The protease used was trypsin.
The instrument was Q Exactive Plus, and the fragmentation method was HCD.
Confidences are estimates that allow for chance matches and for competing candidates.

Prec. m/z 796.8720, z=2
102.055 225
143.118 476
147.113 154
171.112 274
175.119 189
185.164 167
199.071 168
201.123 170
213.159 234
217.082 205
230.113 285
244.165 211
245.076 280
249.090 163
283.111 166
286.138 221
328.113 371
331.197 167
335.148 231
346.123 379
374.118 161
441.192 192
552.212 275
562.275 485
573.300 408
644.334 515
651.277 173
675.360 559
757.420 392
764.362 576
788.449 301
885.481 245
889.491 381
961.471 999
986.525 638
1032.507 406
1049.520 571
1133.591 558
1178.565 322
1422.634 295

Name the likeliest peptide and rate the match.
AVDEEC[Carbamidomethyl]TLLNIC[Carbamidomethyl]R
Match confidence: 0.99

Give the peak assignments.
imm(E) at 102.055 | a2 at 143.118 | b2 at 171.112 | y1 at 175.119 | b3 at 286.138 | y2 at 335.148 | int DEE at 374.118 | y4 at 562.275 | y5 at 675.360 | y6 at 788.449 | y7 at 889.491 | y8 at 1049.520 | y9 at 1178.565 | y11 at 1422.634
Likely also present: ESELFTQLAGGQSPK (2+), giving y1 at 147.113 | b2 at 217.082 | y2 at 244.165 | y3 at 331.197 | b3 at 346.123 | y6 at 573.300 | y7 at 644.334 | y8 at 757.420 | y9 at 885.481 | y10 at 986.525 | y11 at 1133.591